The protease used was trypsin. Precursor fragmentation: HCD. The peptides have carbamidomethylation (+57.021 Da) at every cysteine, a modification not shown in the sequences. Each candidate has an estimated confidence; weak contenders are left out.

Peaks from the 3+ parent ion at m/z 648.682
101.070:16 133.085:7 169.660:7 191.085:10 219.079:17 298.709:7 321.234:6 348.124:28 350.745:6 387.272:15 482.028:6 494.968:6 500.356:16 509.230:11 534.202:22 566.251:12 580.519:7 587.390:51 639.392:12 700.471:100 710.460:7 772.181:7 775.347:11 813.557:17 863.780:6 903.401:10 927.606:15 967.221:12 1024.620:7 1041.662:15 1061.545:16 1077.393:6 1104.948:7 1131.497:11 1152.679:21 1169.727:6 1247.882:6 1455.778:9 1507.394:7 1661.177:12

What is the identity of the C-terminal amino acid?
R, that is, arginine.

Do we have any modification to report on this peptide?
Yes. Modification list: oxidation on M1.

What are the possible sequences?
M[Oxidation]AEWIQQNNILSIVLR
Est. probability: 99%
Alternatives: n/a

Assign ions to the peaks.
101.070 [immonium Q]; 191.085 [a2]; 219.079 [b2]; 348.124 [b3]; 350.745 [y6(2+)]; 387.272 [y3]; 500.356 [y4]; 534.202 [b4]; 587.390 [y5]; 700.471 [y6]; 775.347 [b6]; 813.557 [y7]; 903.401 [b7]; 927.606 [y8]; 1024.620 [y9-NH3]; 1041.662 [y9]; 1131.497 [b9]; 1152.679 [y10-NH3]

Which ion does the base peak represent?
At m/z 700.471: y6, corresponding to the last 6 residues (LSIVLR), charge 1+.